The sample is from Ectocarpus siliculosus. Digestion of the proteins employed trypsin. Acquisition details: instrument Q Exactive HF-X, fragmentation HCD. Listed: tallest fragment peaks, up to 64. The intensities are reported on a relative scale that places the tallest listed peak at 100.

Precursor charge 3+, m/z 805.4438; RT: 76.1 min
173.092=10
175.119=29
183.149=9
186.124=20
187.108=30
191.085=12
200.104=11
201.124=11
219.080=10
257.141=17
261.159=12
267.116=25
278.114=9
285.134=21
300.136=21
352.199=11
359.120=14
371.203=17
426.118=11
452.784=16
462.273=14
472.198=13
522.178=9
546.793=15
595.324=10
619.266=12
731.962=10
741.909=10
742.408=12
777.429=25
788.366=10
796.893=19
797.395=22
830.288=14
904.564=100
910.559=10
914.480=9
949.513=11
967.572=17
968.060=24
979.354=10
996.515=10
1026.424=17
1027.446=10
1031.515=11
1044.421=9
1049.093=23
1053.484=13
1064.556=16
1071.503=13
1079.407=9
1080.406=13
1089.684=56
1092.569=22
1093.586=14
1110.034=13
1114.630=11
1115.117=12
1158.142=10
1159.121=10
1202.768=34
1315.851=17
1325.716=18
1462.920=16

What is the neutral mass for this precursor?
2413.310 Da. Working: subtract the proton mass 1.00728 from the m/z, then multiply by 3.

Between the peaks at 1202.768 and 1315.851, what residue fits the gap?
A residue mass of 113.084, that of leucine or isoleucine (L/I), matches the observed gap of 113.083.

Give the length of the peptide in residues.
A total of 21 residues.

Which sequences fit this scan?
VSMYNDEIFIIGKPPILLHSK
P(correct): 0.99

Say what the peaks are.
904.56 is y(8); 1089.68 is y(10); 1202.77 is y(11); 187.11 is b(2); 1049.09 is y(18)++; 300.14 is b(3)-H2O; 1315.85 is y(12); 967.57 is y(17)++; 371.20 is y(3); 1462.92 is y(13); 452.78 is y(8)++; 359.12 is internal NDE; 731.96 is y(13)++; 1158.14 is y(20)++

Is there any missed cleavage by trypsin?
No.